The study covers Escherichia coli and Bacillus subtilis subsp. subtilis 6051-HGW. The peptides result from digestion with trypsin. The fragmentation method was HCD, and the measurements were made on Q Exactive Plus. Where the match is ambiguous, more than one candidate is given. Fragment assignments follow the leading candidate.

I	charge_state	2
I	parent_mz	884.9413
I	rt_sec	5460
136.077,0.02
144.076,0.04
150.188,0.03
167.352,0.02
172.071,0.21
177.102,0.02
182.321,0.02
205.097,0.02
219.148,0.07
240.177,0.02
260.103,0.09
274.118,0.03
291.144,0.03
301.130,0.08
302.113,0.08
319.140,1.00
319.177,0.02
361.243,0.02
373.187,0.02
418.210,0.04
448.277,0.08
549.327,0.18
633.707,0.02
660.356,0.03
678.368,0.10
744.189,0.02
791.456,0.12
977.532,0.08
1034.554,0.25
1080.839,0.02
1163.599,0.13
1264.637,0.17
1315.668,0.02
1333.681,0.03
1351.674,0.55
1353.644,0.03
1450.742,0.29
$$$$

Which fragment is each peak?
361.243: y3
448.277: y4
549.327: y5
678.368: y6
791.456: y7
977.532: y8
1034.554: y9
1163.599: y10
1264.637: y11
1351.674: y12
1450.742: y13
172.071: b2
319.140: b3
418.210: b4
660.356: y6-H2O
1333.681: y12-H2O
301.130: b3-H2O
302.113: b3-NH3
144.076: a2
291.144: a3
177.102: int. GF-CO
205.097: int. GF

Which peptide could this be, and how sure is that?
{"NGFVSTEGWLETSTLK": 0.99}

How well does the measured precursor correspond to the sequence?
From the calculated m/z, 884.9412, an error of +0.1 ppm follows.

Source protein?
1-(5-phosphoribosyl)-5-[(5-phosphoribosylamino)methylideneamino] imidazole-4-carboxamide isomerase (hisA, O35006, Bacillus subtilis), residues 135 to 150.

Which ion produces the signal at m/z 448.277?
mz=448.277; ion=y4; description=the last 4 residues (STLK), charge 1+